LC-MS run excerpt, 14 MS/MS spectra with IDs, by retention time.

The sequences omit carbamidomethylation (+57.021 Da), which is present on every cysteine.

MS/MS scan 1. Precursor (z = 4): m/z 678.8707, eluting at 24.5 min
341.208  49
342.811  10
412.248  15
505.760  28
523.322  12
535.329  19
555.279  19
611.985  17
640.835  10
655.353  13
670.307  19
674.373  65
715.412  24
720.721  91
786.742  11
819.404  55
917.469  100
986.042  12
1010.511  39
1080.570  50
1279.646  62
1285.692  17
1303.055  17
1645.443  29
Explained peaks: y17++ (917.47) | y20+++ (720.72) | p-H2O++++ (674.37) | y12 (1279.65) | y15++ (819.40) | y20++ (1080.57) | y9 (1010.51) | y9++ (505.76) | int(PKEDEA) (670.31) | b5-H2O (535.33) | int(PVTQE) (555.28) | y17+++ (611.99) | y4 (412.25) | int(PVPTK) (523.32)
Proposed peptide: EVKPVPTKPVTQEPTAPKEDEAPPK (0.90)
PTMs: none
Error: +5.7 ppm
Explained intensity: 76%
Backbone bonds with an ion: 6 of 24
Measured neutral mass: 2711.454 Da

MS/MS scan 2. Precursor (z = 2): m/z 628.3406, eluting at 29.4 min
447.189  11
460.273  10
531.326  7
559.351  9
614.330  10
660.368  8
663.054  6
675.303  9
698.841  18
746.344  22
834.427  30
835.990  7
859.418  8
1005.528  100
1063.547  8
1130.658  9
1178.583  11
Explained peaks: y9 (1005.53) | int(PAYD) (447.19) | y4 (460.27) | int(PAYDVE) (675.30) | y5 (559.35)
Proposed peptide: HLPAYDVEAIK (0.90)
PTMs: none
Error: +4.6 ppm
Explained intensity: 49%
Backbone bonds with an ion: 3 of 10
Measured neutral mass: 1254.667 Da

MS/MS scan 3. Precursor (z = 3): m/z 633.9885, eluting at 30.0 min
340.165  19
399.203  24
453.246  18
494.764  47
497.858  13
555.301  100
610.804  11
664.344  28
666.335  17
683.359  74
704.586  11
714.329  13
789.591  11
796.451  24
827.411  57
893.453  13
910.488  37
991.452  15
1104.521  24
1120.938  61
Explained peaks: y5 (555.30) | y6 (683.36) | b7 (827.41) | y8 (910.49) | b6 (664.34) | b9 (1104.52) | y7 (796.45) | int(PQN) (340.17) | b4 (453.25) | y6-NH3 (666.34) | y8-NH3 (893.45)
Proposed peptide: LPQNPNYYNLQGVSHR (0.98)
PTMs: none
Error: +2.6 ppm
Explained intensity: 67%
Backbone bonds with an ion: 7 of 15
Measured neutral mass: 1898.944 Da

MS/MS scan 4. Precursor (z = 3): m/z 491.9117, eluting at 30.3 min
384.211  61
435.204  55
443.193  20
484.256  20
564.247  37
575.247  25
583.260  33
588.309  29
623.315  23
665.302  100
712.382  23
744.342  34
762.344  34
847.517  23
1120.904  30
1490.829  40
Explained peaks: y5 (665.30) | y3 (435.20) | y4 (564.25) | y6-H2O (744.34) | y6 (762.34) | b6 (712.38)
Proposed peptide: VFHLQSPTEMER (0.90)
PTMs: none
Error: +3.4 ppm
Explained intensity: 48%
Backbone bonds with an ion: 4 of 11
Measured neutral mass: 1472.713 Da

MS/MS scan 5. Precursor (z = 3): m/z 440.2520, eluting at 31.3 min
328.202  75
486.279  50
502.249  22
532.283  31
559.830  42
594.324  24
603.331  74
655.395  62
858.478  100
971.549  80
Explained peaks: y8 (971.55) | y10++ (603.33) | y8++ (486.28) | y10-H2O++ (594.32) | y4 (502.25)
Proposed peptide: LSFLTVRPEEK (0.90)
PTMs: none
Error: +3.7 ppm
Explained intensity: 45%
Backbone bonds with an ion: 3 of 10
Measured neutral mass: 1317.734 Da

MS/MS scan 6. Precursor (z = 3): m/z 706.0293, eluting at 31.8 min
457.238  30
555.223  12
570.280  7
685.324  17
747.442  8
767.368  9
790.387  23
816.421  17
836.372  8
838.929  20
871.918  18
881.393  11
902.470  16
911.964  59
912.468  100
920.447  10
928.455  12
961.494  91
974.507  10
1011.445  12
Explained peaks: y15++ isotope (912.47) | y16++ (961.49) | y15++ (911.96) | b14++ (790.39) | b15++ (871.92) | b12++ (685.32) | y6 (747.44)
Proposed peptide: GHVFEEMQRPGTPLYNIK (0.90)
PTMs: none
Error: +4.2 ppm
Explained intensity: 65%
Backbone bonds with an ion: 5 of 17
Measured neutral mass: 2115.066 Da

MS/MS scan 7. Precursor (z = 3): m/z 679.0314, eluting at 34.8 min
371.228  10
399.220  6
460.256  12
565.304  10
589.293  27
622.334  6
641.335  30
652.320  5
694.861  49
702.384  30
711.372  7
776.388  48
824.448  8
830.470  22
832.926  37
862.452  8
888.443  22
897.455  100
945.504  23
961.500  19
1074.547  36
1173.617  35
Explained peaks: y15++ (897.46) | y12++ (694.86) | y13++ (776.39) | y14++ (832.93) | y9 (1074.55) | y10 (1173.62) | y16+++ (641.34) | y6 (702.38) | y5 (589.29) | y8 (945.50) | y7 (830.47) | y15-H2O++ (888.44) | y16++ (961.50) | y4 (460.26) | b3 (371.23) | b7 (862.45)
Proposed peptide: LKELYSQVEDKIEGIDR (0.99)
PTMs: none
Error: +4.4 ppm
Explained intensity: 92%
Backbone bonds with an ion: 12 of 16
Source protein: Magnesium-chelatase subunit ChlH, chloroplastic (CHLH, Q9FNB0)
Location: 1365-1381
Organism: Arabidopsis thaliana
Measured neutral mass: 2034.072 Da

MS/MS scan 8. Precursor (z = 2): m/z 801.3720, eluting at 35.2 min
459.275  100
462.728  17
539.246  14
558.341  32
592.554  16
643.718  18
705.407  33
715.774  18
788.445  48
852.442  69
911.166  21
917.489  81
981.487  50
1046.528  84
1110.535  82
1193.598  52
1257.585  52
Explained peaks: y5 (459.28) | y10-CH4SO (1046.53) | y10 (1110.54) | y9-CH4SO (917.49) | y8 (852.44) | y11-CH4SO (1193.60) | y11 (1257.59) | y9 (981.49) | y8-CH4SO (788.45) | y7 (705.41) | y6 (558.34)
Proposed peptide: AGSEFEEM[Oxidation]FVGVGAR (0.99)
PTMs: oxidation on M8
Error: +6.4 ppm
Explained intensity: 87%
Backbone bonds with an ion: 7 of 14
Measured neutral mass: 1600.729 Da

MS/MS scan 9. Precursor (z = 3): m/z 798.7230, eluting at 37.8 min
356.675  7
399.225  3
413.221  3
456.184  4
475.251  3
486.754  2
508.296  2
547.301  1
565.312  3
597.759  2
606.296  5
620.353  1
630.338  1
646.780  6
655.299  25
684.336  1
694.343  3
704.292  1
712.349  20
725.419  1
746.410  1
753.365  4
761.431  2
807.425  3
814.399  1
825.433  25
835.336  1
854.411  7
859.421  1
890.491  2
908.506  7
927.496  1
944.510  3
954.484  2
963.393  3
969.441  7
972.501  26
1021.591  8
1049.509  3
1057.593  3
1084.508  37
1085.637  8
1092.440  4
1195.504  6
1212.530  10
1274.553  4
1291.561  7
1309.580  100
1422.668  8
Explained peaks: y11 (1309.58) | b9 (972.50) | b8 (825.43) | y11++ (655.30) | b7 (712.35) | y10 (1212.53) | y12 (1422.67) | b10-CH4SO (1021.59) | y11-H2O (1291.56) | b7++ (356.68) | b9-CH4SO (908.51) | y7 (854.41) | y8 (969.44) | y11-NH3++ (646.78) | y10-NH3 (1195.50) | y5 (606.30) | y6 (753.37) | b6 (565.31) | y4 (475.25) | b8++ (413.22) | b7-H2O (694.34) | a9 (944.51) | b8-H2O (807.43) | b8-CH4SO (761.43) | b5 (508.30) | y10-H2O++ (597.76) | b9-H2O (954.48) | b9++ (486.75) | b6-H2O (547.30) | int(PQDDTF) (704.29)
Proposed peptide: LHTGVGM[Oxidation]IFLPQDDTFMQEAK (0.99)
PTMs: oxidation on M7
Error: +3.2 ppm
Explained intensity: 79%
Backbone bonds with an ion: 12 of 20
Measured neutral mass: 2393.147 Da

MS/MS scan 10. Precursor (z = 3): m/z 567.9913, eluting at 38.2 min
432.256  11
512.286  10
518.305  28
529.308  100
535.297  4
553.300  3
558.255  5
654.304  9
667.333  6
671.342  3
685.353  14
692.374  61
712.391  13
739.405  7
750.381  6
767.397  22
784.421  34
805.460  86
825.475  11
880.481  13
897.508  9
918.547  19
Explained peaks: y5 (529.31) | y7 (805.46) | y6 (692.37) | b7 (784.42) | b7-NH3 (767.40) | y8 (918.55) | b6 (685.35) | b8-NH3 (880.48) | y4 (432.26) | y5-NH3 (512.29) | b8 (897.51) | b5-H2O (553.30)
Proposed peptide: LLNTENVILYPVSAR (0.90)
PTMs: none
Error: +3.5 ppm
Explained intensity: 81%
Backbone bonds with an ion: 6 of 14
Measured neutral mass: 1700.952 Da

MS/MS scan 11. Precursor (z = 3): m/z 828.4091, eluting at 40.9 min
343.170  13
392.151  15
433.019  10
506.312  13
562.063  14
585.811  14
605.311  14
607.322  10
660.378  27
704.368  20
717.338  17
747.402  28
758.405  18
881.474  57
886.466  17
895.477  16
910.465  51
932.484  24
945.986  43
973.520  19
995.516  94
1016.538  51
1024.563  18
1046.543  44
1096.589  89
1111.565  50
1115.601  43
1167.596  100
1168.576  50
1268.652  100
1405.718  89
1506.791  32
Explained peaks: y10 (1167.60) | y11 (1268.65) | y8 (995.52) | y12 (1405.72) | y7 (881.47) | y21++ (1168.58) | y19++ (1046.54) | b3 (392.15) | y4 (506.31)
Proposed peptide: FDETTTQGVVHTATNPFMLAFR (0.90)
PTMs: none
Error: +4.2 ppm
Explained intensity: 47%
Backbone bonds with an ion: 8 of 21
Measured neutral mass: 2482.205 Da

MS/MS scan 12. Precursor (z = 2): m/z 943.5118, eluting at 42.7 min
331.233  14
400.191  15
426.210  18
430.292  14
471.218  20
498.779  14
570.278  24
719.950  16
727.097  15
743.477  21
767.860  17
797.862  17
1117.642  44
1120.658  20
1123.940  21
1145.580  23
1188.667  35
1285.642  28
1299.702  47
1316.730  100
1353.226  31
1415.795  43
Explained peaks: y12 (1316.73) | y12-NH3 (1299.70) | y10 (1117.64) | y13 (1415.80) | y11 (1188.67) | b6 (570.28) | y7 (743.48) | b5 (471.22) | y3 (331.23)
Proposed peptide: VGQDAVQATCIAIEVLAK (0.90)
PTMs: only the fixed ones
Error: +5.9 ppm
Explained intensity: 58%
Backbone bonds with an ion: 6 of 17
Measured neutral mass: 1885.009 Da

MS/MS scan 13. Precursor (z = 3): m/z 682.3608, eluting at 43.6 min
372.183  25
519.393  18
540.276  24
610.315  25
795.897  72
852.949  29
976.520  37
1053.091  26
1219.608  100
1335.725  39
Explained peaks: y10 (1219.61) | y13++ (795.90) | y8 (976.52) | y10++ (610.32) | int(LEE) (372.18) | y4 (540.28)
Proposed peptide: LDLLEEIGWSHLVTYEK (0.90)
PTMs: none
Error: +4.3 ppm
Explained intensity: 72%
Backbone bonds with an ion: 4 of 16
Measured neutral mass: 2044.061 Da

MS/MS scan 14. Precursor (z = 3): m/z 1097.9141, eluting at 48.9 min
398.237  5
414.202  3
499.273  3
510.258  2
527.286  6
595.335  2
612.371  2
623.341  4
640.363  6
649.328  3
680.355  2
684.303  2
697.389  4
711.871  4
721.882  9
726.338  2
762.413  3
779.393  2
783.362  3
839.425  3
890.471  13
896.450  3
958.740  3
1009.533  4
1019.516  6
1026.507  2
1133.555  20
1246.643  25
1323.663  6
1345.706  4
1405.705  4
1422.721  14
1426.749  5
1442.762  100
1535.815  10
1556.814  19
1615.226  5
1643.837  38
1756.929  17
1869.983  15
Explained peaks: y13 (1442.76) | y15 (1643.84) | y11 (1246.64) | y10 (1133.56) | y14 (1556.81) | y16 (1756.93) | y17 (1869.98) | b14 (1422.72) | y8 (890.47) | b15 (1535.82) | y13++ (721.88) | b13 (1323.66) | y9 (1019.52) | b5 (527.29) | b6 (640.36) | b4 (398.24) | y12 (1345.71) | b7 (697.39) | b6-NH3 (623.34) | b14-NH3 (1405.71) | y5 (649.33) | y6 (762.41) | int(LNEG) (414.20) | a6 (612.37) | b7-NH3 (680.36) | y9++ (510.26)
Proposed peptide: GNILELGPENASQVILSNPVLNEGALEELMK (0.99)
PTMs: none
Error: +4.1 ppm
Explained intensity: 89%
Backbone bonds with an ion: 17 of 30
Measured neutral mass: 3290.720 Da

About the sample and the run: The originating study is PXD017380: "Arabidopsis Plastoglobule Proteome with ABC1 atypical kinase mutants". Species: Arabidopsis thaliana. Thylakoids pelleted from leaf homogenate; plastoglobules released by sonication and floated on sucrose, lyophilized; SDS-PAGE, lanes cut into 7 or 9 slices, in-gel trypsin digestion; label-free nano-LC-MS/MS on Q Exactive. Sample details: strain: Col-0; time: 2.5 weeks growth; medium: soil, 16 hour photoperiod. Digested with trypsin. Analysis was carried out on Q Exactive.